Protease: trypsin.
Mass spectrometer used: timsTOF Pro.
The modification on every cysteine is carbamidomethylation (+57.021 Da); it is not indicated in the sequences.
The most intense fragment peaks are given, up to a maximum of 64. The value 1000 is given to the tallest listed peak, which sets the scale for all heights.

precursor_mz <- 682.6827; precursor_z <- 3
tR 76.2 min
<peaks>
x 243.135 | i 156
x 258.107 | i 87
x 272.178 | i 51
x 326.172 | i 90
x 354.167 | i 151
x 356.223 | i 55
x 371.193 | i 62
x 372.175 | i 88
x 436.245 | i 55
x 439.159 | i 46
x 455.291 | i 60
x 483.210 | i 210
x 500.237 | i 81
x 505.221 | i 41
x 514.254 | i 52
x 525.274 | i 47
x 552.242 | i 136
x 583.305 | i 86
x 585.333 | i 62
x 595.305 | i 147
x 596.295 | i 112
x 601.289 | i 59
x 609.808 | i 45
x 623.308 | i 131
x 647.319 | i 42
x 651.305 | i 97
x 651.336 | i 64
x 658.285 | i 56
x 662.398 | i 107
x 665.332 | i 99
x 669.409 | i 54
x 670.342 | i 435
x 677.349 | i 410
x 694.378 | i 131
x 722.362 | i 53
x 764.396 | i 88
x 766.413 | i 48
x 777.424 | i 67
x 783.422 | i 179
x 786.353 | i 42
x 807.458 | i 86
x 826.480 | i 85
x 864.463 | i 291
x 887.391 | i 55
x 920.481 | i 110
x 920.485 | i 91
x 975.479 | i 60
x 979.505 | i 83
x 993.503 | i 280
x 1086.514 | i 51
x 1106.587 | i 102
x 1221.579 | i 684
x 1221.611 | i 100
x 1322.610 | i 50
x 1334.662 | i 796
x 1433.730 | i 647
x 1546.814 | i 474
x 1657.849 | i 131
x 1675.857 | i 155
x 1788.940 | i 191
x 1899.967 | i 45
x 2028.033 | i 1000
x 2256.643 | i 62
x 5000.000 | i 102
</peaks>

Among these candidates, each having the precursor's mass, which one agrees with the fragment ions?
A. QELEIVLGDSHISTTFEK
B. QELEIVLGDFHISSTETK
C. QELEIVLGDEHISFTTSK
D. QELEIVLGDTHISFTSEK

QELEIVLGDEHISFTTSK, option C. Number of matched b and y ions: 12 for A, 11 for B, 14 for C and 11 for D.

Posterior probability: 99%
Peak assignments: 243.14 is int EL; 258.11 is b2; 354.17 is b3-NH3; 371.19 is b3; 372.18 is int ELE; 436.25 is y4; 439.16 is int GDEH; 483.21 is b4-NH3; 500.24 is b4; 583.31 is y5; 595.31 is b5-H2O; 596.30 is b5-NH3; 623.31 is b11-H2O^2; 670.34 is y6; 694.38 is b6-H2O; 783.42 is y7; 807.46 is b7-H2O; 920.49 is y8; 979.51 is b9-H2O; 1221.58 is y11; 1334.66 is y12; 1433.73 is y13; 1546.81 is y14; 1657.85 is y15-H2O; 1675.86 is y15; 1788.94 is y16